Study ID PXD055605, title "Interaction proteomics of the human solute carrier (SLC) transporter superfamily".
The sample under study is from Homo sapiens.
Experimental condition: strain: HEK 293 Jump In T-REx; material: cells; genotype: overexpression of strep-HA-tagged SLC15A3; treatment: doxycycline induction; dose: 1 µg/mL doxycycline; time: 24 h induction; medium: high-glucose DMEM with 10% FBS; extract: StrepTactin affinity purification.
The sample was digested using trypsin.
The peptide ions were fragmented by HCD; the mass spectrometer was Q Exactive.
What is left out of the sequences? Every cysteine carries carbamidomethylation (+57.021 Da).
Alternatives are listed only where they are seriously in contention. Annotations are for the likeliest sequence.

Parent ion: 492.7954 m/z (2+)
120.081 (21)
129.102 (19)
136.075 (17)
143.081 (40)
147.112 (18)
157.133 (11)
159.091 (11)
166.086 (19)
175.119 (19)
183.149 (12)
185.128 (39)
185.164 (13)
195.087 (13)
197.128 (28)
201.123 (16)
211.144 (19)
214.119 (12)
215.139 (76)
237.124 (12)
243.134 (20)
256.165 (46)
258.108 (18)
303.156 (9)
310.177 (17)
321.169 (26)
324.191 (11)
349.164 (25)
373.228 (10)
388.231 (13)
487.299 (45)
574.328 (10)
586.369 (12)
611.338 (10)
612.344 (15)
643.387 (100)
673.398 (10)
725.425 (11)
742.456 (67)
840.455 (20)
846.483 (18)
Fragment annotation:
y1+ +R: 175.119
y3+ +NV: 388.231
y4+ +V: 487.299
y5+ +V: 586.369
y6+ +G: 643.387
y7+ +V: 742.456
b2+ +EI: 243.134
y7-NH3+: 725.425
b3-H2O+: 324.191
a2+: 215.139
int(VN): 214.119
int(VGV): 256.165
Rank 1: EIVGVVNVR (secure)
PTMs: none | Chemical formula: C43H77N13O13 | Calculated mass: 983.5764 Da | Mass error: -0.1 ppm | Matched intensity: 46% | Bonds covered: 6 of 8 | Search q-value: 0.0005 | Protein match: Man(5)GlcNAc(2)-PP-dolichol translocation protein RFT1 (RFT1, Q96AA3) | Residues: 42-50 | Measured neutral mass: 983.576 Da